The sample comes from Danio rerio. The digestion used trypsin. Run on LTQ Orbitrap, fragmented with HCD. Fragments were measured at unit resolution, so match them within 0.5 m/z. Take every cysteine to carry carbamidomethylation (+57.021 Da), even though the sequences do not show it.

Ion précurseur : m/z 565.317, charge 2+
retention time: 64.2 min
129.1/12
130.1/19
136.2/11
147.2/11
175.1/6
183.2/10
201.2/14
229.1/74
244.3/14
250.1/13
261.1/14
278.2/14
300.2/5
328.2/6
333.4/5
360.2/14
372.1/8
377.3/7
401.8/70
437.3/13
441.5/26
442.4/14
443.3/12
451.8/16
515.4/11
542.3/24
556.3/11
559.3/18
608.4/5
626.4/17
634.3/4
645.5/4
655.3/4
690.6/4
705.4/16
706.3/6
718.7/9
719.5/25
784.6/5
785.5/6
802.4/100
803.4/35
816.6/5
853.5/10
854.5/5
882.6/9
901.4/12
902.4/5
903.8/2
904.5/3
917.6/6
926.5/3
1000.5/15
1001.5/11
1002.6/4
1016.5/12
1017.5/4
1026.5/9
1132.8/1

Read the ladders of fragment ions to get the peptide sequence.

Precursor at m/z 565.317 and 2+, hence neutral mass 1128.619 Da.

Here is the y series, read from the C-terminus and starting from water plus a proton (19.018):
y1 147.2: +128.2 = K/Q
y2 244.3: +97.1 = P
y3 372.1: +127.8 = K/Q
y5 542.3: +170.2 = perhaps A + V, or G + L/I (order unknown)
y6 705.4: +163.1 = Y
y7 802.4: +97.0 = P
y8 901.4: +99.0 = V
y9 1016.5: +115.1 = D
Subtract the last y ion from the whole peptide (MH+): 113.1 = L/I

b series from the N-terminal end, starting value H+ (1.007):
b2 229.1: +228.1 = perhaps D + L/I, or E + V, or M + P, or N + N (order unknown)
b3 328.2: +99.1 = V

Together the steps give LDVPY(170.2 Da)(K/Q)P(K/Q), with each open stretch written as its mass. L = Leu or Ile.

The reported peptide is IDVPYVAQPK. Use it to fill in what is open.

Gap 170.2 -> VA (170.106)
The whole peptide comes to 1128.618 Da, against 1128.619 measured.

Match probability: 99%
Fragment matches: 147.2: y1+; 244.3: y2+; 372.1: y3+; 542.3: y5+; 705.4: y6+; 802.4: y7+; 401.8: y7++; 901.4: y8+; 1016.5: y9+; 229.1: b2+; 328.2: b3+; 129.1: y1-H2O+; 130.1: y1-NH3+; 785.5: y7-NH3+; 201.2: a2+; 300.2: a3+; 556.3: prec-H2O++; 136.2: imm(Y); 706.3: y6+ isotope; 803.4: y7+ isotope; 902.4: y8+ isotope; 1017.5: y9+ isotope